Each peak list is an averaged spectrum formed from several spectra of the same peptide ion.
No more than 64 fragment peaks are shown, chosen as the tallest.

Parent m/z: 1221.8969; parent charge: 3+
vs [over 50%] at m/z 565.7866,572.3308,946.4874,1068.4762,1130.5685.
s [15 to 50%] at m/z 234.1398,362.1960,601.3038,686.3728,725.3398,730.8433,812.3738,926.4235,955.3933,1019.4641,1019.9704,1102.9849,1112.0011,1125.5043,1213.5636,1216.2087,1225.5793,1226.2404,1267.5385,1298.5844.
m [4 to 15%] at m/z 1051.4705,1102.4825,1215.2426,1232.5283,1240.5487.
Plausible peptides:
1) SVYFDLDDIGNTTGQWDLYGSDAPSPYNPLQSK [99%]
Elemental formula: C164H235N39O57; Monoisotopic mass: 3662.6689 Da; Protein's organism: Zea mays; Order taken from the database: S1-L6, N11-T13, G14-Q15, D17-L18, G20-D22, P24-S25, P26-Y27, P29-L30, S32-K33
Explained peaks:
| m/z | ion |
|---|---|
| 234.14 | y2 |
| 362.20 | y3 |
| 565.79 | y10²⁺ |
| 572.33 | y5 |
| 601.30 | y11²⁺ |
| 686.37 | y6 |
| 725.34 | b6 |
| 730.84 | y14²⁺ |
| 812.37 | y15²⁺ |
| 926.42 | y17²⁺ |
| 946.49 | y8 |
| 955.39 | b8 |
| 1019.46 | y18²⁺ |
| 1019.97 | y18²⁺+i |
| 1068.48 | b9 |
| 1102.98 | y20-H2O²⁺ |
| 1112.00 | y20²⁺ |
| 1125.50 | b10 |
| 1130.57 | y10 |
| 1216.21 | precursor-NH3³⁺ |
| 1298.58 | y24²⁺ |

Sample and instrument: The analysed material came from Zea mays. Fragmented using CID.